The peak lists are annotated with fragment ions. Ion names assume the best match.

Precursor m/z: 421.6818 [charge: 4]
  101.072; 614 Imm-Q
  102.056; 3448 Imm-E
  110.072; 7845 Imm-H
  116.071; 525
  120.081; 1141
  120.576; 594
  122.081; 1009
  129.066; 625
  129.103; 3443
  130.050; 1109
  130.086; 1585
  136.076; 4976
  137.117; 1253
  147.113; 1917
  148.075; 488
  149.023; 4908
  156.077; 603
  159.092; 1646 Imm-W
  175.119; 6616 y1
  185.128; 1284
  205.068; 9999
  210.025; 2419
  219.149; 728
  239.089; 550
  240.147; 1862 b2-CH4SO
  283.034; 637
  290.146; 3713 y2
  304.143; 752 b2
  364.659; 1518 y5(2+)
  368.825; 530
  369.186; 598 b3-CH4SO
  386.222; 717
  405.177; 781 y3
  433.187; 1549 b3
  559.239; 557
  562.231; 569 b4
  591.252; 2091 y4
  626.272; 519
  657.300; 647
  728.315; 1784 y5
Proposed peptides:
* RM[Oxidation]EEEQHHWDDR (99%)
PTMs: oxidation on M2
Chemical formula: C68H98N24O25S
Calculated mass: 1682.6856 Da
Species: Homo sapiens
Measured neutral mass: 1682.698 Da
Order not fixed by the main ion series: R1-M2, E5-H7

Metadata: The biological material was derived from Homo sapiens. Recorded for this sample: material: breast tumour tissue (FFPE) spiked with super-SILAC mix. The protease used was trypsin. Fragmentation technique: HCD.